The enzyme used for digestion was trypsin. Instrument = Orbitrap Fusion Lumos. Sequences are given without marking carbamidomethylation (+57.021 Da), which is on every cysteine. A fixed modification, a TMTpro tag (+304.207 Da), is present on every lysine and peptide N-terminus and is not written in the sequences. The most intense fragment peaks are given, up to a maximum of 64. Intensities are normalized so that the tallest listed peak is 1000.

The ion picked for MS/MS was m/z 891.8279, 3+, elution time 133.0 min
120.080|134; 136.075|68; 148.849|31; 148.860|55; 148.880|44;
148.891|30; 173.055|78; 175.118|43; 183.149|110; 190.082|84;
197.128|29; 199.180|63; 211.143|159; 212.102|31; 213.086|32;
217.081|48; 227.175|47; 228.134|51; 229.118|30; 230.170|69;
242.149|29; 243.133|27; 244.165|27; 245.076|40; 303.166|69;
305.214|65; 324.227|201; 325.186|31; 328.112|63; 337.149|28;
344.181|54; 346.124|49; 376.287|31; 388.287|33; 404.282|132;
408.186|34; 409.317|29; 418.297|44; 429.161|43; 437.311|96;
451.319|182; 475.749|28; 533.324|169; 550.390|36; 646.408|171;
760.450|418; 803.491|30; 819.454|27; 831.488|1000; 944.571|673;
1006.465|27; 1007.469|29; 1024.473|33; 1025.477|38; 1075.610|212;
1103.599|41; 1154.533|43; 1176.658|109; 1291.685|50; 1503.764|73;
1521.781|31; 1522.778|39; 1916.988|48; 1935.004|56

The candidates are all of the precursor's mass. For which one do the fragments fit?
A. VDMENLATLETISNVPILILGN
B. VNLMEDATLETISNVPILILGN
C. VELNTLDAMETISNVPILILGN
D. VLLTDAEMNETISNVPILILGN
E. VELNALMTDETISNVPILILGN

Answer: E (VELNALMTDETISNVPILILGN). The b and y ions that match come to 6 for A, 6 for B, 9 for C, 6 for D and 13 for E.

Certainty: firm
Ions assigned: [(831.488, "b5"), (944.571, "b6"), (760.450, "b4"), (1075.610, "b7"), (324.227, "internal PIL"), (646.408, "b3"), (533.324, "b2"), (211.143, "internal PI"), (404.282, "b1"), (183.149, "internal PI-CO"), (1176.658, "b8"), (437.311, "internal PILI"), (190.082, "y2"), (173.055, "y2-NH3"), (1503.764, "b11-H2O"), (303.166, "y3"), (305.214, "intact tag"), (328.112, "internal TDE-H2O"), (199.180, "internal IL-CO"), (1935.004, "b15"), (344.181, "internal ETI"), (228.134, "internal LN"), (1291.685, "b9"), (346.124, "internal TDE"), (217.081, "internal TD"), (1916.988, "b15-H2O"), (227.175, "internal IL"), (245.076, "internal DE"), (1522.778, "b11 isotope"), (376.287, "a1"), (1521.781, "b11"), (803.491, "a5"), (197.128, "internal VP"), (243.133, "internal EL")]